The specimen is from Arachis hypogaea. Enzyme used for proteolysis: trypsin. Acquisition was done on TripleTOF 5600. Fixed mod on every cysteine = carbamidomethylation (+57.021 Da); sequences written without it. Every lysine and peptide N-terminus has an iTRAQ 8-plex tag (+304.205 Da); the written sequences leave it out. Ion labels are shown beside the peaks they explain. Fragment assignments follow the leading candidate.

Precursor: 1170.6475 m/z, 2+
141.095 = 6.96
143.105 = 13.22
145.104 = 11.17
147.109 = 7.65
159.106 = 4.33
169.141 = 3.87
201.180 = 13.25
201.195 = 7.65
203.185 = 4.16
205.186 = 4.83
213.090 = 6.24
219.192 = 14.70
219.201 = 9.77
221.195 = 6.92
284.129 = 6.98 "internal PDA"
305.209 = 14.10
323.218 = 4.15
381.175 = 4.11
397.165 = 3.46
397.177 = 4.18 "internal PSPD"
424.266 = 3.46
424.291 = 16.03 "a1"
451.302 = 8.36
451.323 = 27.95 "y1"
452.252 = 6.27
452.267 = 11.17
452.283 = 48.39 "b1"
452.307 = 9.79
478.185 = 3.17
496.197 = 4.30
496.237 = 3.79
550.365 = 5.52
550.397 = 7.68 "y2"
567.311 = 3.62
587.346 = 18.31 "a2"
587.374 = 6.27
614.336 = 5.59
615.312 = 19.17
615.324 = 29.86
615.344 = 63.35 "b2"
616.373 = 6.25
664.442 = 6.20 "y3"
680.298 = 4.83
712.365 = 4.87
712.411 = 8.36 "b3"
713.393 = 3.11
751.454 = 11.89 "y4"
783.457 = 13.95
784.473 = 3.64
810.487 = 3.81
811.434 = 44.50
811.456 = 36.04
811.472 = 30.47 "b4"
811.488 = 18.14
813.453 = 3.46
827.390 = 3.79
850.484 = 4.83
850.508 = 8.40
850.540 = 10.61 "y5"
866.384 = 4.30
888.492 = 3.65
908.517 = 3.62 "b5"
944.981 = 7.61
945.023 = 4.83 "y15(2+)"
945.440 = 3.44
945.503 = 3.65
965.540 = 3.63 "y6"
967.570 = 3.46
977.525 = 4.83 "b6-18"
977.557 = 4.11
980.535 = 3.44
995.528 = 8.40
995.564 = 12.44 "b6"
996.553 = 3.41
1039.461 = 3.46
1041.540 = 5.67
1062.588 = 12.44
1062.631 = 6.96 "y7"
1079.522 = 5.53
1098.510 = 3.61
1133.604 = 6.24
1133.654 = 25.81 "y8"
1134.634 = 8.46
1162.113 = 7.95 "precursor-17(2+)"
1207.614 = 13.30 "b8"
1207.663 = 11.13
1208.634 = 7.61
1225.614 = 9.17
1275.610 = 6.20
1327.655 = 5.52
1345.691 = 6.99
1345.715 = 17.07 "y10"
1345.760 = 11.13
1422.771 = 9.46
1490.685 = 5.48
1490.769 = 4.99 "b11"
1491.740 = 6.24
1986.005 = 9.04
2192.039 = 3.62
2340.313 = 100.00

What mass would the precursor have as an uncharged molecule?
The value is 2339.280 Da, the product of (m/z − 1.00728) and 2.

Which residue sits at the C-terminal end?
Lysine (K).

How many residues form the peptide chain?
Number of residues: 16.

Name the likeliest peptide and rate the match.
1) FYPVPSPDAPDVSNVK [near certain, 99%]

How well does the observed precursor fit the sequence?
m/z (calc) = 1170.6384; error = +7.8 ppm.

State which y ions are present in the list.
y1, y2, y3, y4, y5, y6, y7, y8, y10 and y15.